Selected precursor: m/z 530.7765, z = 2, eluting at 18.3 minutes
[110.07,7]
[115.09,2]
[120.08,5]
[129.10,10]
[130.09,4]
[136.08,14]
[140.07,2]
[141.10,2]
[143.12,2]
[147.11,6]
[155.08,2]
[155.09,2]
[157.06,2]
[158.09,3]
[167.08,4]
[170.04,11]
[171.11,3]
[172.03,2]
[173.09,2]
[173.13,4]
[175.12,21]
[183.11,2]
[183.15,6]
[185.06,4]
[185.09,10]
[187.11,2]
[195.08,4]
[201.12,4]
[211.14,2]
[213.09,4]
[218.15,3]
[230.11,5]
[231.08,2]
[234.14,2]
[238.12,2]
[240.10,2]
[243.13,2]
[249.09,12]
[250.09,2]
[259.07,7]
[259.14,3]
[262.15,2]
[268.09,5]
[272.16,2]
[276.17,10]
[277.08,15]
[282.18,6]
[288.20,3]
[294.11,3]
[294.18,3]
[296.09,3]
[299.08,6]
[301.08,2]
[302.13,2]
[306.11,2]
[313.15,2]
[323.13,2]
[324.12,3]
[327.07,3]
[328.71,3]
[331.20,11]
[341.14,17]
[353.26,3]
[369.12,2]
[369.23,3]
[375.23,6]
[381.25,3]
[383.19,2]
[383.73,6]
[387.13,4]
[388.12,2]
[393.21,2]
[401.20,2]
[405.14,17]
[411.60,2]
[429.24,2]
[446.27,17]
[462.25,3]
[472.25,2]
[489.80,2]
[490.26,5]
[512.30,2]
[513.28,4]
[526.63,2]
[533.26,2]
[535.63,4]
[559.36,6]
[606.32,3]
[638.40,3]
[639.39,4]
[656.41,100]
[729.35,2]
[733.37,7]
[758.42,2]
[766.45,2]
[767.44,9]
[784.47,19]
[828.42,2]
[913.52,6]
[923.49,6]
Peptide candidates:
1. M(+15.99)EQPIAVTR (0.99)
Modified residues: oxidation on M1; Calculated mass: 1059.5383 Da; Explained intensity: 58%; Bonds covered: 7 of 8; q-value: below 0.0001; Precursor neutral mass: 1059.538 Da; Order not shown by the fragments: M1-E2
Assigned peaks: 175.12 -> y1; 276.17 -> y2; 375.23 -> y3; 446.27 -> y4; 559.36 -> y5; 656.41 -> y6; 328.71 -> y6(2+); 784.47 -> y7; 277.08 -> b2; 405.14 -> b3; 158.09 -> y1-17; 259.14 -> y2-17; 429.24 -> y4-17; 638.40 -> y6-18; 639.39 -> y6-17; 766.45 -> y7-18; 767.44 -> y7-17; 383.73 -> y7-18(2+); 213.09 -> b2-64; 259.07 -> b2-18; 341.14 -> b3-64; 387.13 -> b3-18; 388.12 -> b3-17; 249.09 -> a2; 143.12 -> int(AV-28); 171.11 -> int(AV); 173.13 -> int(VT-28); 183.11 -> int(VT-18); 183.15 -> int(PI-28); 201.12 -> int(VT); 211.14 -> int(PI); 272.16 -> int(AVT); 282.18 -> int(PIA); 381.25 -> int(PIAV)

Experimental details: The peptides come from proteins digested with trypsin. Acquisition: HCD on Q Exactive.